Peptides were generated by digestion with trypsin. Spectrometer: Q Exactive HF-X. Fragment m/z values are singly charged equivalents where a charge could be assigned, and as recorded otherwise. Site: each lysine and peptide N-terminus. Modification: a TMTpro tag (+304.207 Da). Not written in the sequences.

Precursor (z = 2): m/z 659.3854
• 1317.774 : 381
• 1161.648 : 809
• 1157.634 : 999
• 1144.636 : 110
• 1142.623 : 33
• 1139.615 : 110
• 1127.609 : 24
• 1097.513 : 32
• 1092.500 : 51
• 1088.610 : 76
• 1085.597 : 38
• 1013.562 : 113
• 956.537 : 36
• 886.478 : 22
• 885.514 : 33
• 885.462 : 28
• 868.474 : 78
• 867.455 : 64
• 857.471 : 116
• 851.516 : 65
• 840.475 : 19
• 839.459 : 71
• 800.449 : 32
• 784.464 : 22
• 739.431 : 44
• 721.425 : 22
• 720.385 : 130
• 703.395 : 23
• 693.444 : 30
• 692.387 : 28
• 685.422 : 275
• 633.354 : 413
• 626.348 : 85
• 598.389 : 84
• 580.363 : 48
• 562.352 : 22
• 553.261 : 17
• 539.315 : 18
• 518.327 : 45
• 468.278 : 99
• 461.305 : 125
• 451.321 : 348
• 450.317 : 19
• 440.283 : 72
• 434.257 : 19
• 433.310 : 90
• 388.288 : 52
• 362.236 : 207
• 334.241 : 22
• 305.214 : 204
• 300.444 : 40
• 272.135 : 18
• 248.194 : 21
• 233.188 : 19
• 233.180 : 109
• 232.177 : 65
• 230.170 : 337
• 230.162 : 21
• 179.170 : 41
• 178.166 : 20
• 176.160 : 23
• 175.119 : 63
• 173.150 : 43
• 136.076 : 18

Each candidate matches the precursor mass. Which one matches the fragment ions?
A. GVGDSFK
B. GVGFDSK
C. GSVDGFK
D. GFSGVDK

Answer: A

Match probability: 99%
Peak identities:
305.21	whole tag
334.24	a(1)
362.24	b(1)
433.31	a(2)
451.32	y(1)
461.31	b(2)
518.33	b(3)
598.39	y(2)
633.35	b(4)
685.42	y(3)
692.39	a(5)
720.39	b(5)
800.45	y(4)
839.46	y(5)-H2O
857.47	y(5)
867.46	b(6)
956.54	y(6)
1317.77	parent